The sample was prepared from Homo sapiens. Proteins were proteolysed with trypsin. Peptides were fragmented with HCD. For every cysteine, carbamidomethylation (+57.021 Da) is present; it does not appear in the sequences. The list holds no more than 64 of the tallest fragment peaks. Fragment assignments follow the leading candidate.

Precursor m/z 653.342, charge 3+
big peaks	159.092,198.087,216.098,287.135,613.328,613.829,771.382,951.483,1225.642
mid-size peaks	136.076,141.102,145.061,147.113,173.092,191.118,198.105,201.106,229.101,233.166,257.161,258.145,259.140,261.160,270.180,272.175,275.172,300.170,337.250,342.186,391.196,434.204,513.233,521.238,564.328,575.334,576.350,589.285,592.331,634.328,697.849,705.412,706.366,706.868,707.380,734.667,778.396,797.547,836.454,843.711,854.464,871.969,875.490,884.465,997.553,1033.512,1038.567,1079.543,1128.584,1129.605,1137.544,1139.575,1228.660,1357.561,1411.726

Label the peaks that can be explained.
147.113 is y1, 275.172 is y2, 521.238 is y4, 634.328 is y5, 771.382 is y6, 884.465 is y7, 997.553 is y8, 1128.584 is y9, 1225.642 is y10, 613.328 is y10++, 1411.726 is y11, 706.366 is y11++, 871.969 is y14++, 145.061 is b1, 216.098 is b2, 287.135 is b3, 434.204 is b4, 257.161 is y2-H2O, 258.145 is y2-NH3, 697.849 is y11-NH3++, 198.087 is b2-H2O, 259.140 is a3, 201.106 is int. PM-CO, 229.101 is int. PM, 233.166 is int. FI-CO, 261.160 is int. FI, 272.175 is int. IW-CO, 300.170 is int. IW, 342.186 is int. PML, 592.331 is int. PMLIH, 705.412 is int. PMLIHI, 159.092 is imm. W, 613.829 is y10++ M+1

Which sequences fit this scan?
[Carbamyl]-TAAFIWPMLIHIMDQK
How sure: 0.99
Competing matches: none